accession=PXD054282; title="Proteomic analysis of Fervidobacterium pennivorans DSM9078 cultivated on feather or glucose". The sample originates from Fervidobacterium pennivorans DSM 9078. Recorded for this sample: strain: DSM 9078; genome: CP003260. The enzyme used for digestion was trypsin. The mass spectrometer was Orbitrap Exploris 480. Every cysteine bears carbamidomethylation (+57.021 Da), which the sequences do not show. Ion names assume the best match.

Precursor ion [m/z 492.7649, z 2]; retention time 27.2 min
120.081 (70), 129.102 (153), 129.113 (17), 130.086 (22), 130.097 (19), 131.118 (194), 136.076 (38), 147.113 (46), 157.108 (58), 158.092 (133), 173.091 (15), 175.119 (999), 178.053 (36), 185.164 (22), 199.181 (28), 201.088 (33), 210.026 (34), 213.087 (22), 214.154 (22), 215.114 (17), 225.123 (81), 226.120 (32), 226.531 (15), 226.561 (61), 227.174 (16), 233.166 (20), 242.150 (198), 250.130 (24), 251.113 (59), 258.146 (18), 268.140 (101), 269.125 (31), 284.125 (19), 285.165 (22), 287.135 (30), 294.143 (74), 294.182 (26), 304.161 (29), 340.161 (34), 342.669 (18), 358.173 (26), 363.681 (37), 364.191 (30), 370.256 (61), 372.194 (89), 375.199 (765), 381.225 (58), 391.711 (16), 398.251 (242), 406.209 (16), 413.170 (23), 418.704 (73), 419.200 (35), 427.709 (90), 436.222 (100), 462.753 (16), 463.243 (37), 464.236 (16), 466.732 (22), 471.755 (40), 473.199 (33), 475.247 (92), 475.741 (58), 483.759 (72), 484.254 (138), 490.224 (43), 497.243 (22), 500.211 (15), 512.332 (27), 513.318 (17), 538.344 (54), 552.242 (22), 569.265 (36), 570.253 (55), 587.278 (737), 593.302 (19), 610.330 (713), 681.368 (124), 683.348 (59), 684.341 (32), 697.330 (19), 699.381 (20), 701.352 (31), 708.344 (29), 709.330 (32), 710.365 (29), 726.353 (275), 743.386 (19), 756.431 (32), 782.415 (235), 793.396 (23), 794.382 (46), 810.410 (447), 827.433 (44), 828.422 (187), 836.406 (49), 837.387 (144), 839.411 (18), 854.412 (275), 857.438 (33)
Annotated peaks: 175.12: y1+, 304.16: y2+, 375.20: y3+, 490.22: y4+, 587.28: y5+, 294.14: y5++, 743.39: y6+, 372.19: y6++, 436.22: y7++, 242.15: b2+, 398.25: b3+, 610.33: b5+, 681.37: b6+, 810.41: b7+, 157.11: y1-H2O+, 158.09: y1-NH3+, 287.14: y2-NH3+, 358.17: y3-NH3+, 473.20: y4-NH3+, 569.27: y5-H2O+, 570.25: y5-NH3+, 726.35: y6-NH3+, 363.68: y6-NH3++, 854.41: y7-NH3+, 427.71: y7-NH3++, 225.12: b2-NH3+, 381.23: b3-NH3+, 593.30: b5-NH3+, 214.15: a2+, 370.26: a3+, 782.42: a7+, 483.76: precursor-H2O++, 484.25: precursor-NH3++, 173.09: internal AE-CO, 201.09: internal AE, 213.09: internal PD, 284.13: internal PDA, 285.17: internal QR, 497.24: internal QRPD, 129.11: immonium R
Sequence: IQRPDAER
Match confidence: almost certain
Modified residues: none; Monoisotopic mass: 983.5148 Da; Cleavages seen: 7 of 7; Protein match: Small ribosomal subunit protein uS3 (rpsC, H9UD91); Protein positions: 56-63; Protein's organism: Fervidobacterium pennivorans; Residues the ladder does not order: none